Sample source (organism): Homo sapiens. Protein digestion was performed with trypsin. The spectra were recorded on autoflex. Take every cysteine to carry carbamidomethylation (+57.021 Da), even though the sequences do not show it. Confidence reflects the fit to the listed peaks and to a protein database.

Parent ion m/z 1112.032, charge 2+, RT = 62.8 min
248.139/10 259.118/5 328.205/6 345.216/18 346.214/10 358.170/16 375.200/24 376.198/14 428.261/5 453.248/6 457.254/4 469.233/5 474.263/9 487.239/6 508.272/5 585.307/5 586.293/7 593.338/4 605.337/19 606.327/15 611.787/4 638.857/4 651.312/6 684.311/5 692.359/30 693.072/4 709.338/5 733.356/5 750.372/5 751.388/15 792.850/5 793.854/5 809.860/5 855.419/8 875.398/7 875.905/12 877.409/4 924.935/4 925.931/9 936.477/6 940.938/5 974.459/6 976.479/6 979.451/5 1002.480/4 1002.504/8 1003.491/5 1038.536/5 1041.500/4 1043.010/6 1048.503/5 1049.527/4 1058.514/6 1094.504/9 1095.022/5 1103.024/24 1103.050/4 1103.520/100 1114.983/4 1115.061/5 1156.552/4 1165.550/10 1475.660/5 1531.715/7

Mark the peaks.
345.216 -> y3, 508.272 -> y4, 605.337 -> y5, 692.359 -> y6, 855.419 -> y7, 1002.504 -> y8, 1165.550 -> y9, 875.398 -> y14^2+, 924.935 -> y15^2+, 974.459 -> y16^2+, 375.200 -> b3, 474.263 -> b4, 750.372 -> b6, 1058.514 -> b9, 1531.715 -> b12, 809.860 -> b13^2+, 792.850 -> y13-H2O^2+, 358.170 -> b3-NH3, 733.356 -> b6-NH3, 979.451 -> b16-H2O^2+, 248.139 -> a2, 1103.024 -> prec-H2O^2+, 1103.520 -> prec-NH3^2+, 346.214 -> int. FVV, 875.905 -> y14^2+ 13C

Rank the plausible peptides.
QFVVFEGNHYFYSPYPTK (prob. 0.99)

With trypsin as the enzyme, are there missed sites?
None.